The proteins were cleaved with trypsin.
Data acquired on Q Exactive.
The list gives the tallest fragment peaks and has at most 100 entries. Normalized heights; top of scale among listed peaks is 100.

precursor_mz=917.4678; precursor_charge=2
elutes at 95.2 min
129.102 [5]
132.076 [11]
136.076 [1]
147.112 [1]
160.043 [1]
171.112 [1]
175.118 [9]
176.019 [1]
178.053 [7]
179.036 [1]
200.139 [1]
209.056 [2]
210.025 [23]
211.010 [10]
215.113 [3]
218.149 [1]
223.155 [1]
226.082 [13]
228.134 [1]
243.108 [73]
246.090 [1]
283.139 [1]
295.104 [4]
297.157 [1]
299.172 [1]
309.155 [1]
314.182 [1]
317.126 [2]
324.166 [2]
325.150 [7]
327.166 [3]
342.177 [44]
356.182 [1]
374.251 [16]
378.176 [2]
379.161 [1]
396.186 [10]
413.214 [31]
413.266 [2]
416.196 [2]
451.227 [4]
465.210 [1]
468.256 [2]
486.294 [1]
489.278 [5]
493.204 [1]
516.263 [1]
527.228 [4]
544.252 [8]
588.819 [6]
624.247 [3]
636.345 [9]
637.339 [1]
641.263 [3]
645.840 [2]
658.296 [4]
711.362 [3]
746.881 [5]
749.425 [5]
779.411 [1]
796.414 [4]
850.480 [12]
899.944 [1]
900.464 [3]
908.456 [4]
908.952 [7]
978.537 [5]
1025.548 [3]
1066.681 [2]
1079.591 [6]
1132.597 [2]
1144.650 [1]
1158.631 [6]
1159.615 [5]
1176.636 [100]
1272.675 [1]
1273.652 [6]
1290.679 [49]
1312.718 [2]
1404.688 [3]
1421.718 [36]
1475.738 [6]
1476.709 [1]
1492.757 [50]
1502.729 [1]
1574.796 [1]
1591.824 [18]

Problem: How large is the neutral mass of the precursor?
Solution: (m/z − 1.00728) × 2 = 1832.921 Da.

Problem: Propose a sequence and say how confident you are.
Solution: NQVAMNPTQTIFDAKR - 99%

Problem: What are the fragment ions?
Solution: 175.118 [y1]; 374.251 [y3]; 489.278 [y4]; 636.345 [y5]; 749.425 [y6]; 850.480 [y7]; 978.537 [y8]; 1079.591 [y9]; 1176.636 [y10]; 588.819 [y10++]; 1290.679 [y11]; 645.840 [y11++]; 1421.718 [y12]; 711.362 [y12++]; 1492.757 [y13]; 746.881 [y13++]; 1591.824 [y14]; 796.414 [y14++]; 243.108 [b2]; 342.177 [b3]; 413.214 [b4]; 544.252 [b5]; 658.296 [b6]; 1158.631 [y10-H2O]; 1159.615 [y10-NH3]; 1272.675 [y11-H2O]; 1273.652 [y11-NH3]; 1404.688 [y12-NH3]; 1475.738 [y13-NH3]; 1574.796 [y14-NH3]; 226.082 [b2-NH3]; 324.166 [b3-H2O]; 325.150 [b3-NH3]; 396.186 [b4-NH3]; 527.228 [b5-NH3]; 215.113 [a2]; 314.182 [a3]; 516.263 [a5]; 908.456 [p-H2O++]; 908.952 [p-NH3++]; 171.112 [internal-VA]; 200.139 [internal-AK]; 228.134 [internal-QV]; 246.090 [internal-MN]; 299.172 [internal-QVA]; 309.155 [internal-PTQ-H2O]; 317.126 [internal-AMN]; 327.166 [internal-PTQ]; 416.196 [internal-VAMN]

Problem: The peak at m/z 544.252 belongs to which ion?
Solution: That peak, m/z 544.252, is b5: the first 5 residues (NQVAM), charge 1+.

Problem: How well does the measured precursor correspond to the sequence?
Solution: Error in ppm: +0.4 (calculated m/z 917.4674).

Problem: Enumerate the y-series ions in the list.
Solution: y1, y3, y4, y5, y6, y7, y8, y9, y10, y11, y12, y13 and y14.